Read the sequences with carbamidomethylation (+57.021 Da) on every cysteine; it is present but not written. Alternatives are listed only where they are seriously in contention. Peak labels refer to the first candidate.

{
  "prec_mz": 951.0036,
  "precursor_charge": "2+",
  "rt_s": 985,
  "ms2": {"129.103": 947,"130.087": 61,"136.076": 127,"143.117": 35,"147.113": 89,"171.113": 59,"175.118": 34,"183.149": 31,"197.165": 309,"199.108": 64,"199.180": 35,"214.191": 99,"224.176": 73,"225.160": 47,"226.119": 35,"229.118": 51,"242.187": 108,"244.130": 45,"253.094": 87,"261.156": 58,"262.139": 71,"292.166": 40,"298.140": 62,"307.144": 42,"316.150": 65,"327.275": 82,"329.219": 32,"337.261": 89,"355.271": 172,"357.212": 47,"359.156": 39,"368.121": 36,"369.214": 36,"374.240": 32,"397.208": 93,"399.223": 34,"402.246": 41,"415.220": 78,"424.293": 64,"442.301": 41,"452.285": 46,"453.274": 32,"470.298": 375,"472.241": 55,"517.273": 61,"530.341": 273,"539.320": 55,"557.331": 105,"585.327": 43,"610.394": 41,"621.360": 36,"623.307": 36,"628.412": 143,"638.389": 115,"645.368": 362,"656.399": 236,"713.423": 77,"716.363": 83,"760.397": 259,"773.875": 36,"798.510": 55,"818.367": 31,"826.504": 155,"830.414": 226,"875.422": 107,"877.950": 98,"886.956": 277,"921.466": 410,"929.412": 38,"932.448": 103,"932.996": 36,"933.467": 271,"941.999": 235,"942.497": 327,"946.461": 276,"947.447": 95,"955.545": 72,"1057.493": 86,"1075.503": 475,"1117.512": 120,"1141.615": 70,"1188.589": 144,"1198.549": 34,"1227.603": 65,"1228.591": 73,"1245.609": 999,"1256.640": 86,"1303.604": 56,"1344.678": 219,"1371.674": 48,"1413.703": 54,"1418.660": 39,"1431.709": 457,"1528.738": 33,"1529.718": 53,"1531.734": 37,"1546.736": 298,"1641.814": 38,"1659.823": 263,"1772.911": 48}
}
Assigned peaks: 147.113 (y1), 261.156 (y2), 374.240 (y3), 530.341 (y4), 645.368 (y5), 760.397 (y6), 875.422 (y7), 946.461 (y8), 1075.503 (y9), 1188.589 (y10), 1245.609 (y11), 623.307 (y11++), 1344.678 (y12), 1431.709 (y13), 716.363 (y13++), 1546.736 (y14), 773.875 (y14++), 1659.823 (y15), 830.414 (y15++), 1772.911 (y16), 886.956 (y16++), 242.187 (b2), 355.271 (b3), 470.298 (b4), 557.331 (b5), 656.399 (b6), 713.423 (b7), 826.504 (b8), 955.545 (b9), 1141.615 (b11), 1256.640 (b12), 1371.674 (b13), 877.950 (b16++), 129.103 (y1-H2O), 130.087 (y1-NH3), 244.130 (y2-NH3), 357.212 (y3-NH3), 1057.493 (y9-H2O), 1227.603 (y11-H2O), 1228.591 (y11-NH3), 1413.703 (y13-H2O), 1528.738 (y14-H2O), 1529.718 (y14-NH3), 1641.814 (y15-H2O), 224.176 (b2-H2O), 225.160 (b2-NH3), 337.261 (b3-H2O), 452.285 (b4-H2O), 453.274 (b4-NH3), 539.320 (b5-H2O), 638.389 (b6-H2O), 214.191 (a2), 327.275 (a3), 442.301 (a4), 798.510 (a8), 941.999 (prec-H2O++), 942.497 (prec-NH3++), 143.117 (int GI-CO), 171.113 (int GI), 229.118 (int LD), 298.140 (int LDS-H2O), 316.150 (int LDS), 359.156 (int DSVG), 399.223 (int VGIE), 415.220 (int LDSV)
Peptide candidates: {"KILDSVGIEADDDRLNK": "99%"}
Mods: none | Chemical formula: C80H137N23O30 | Mass error: +1.3 ppm | Neutral mass: 1899.993 Da

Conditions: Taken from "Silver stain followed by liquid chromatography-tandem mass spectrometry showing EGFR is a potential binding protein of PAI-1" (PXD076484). Sample organism: Homo sapiens. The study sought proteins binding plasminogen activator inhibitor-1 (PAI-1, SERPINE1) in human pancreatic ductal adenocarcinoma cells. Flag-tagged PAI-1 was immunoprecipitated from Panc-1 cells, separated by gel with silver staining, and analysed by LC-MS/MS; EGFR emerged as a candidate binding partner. Digestion: trypsin. Spectra from Q Exactive Plus, fragmentation method HCD.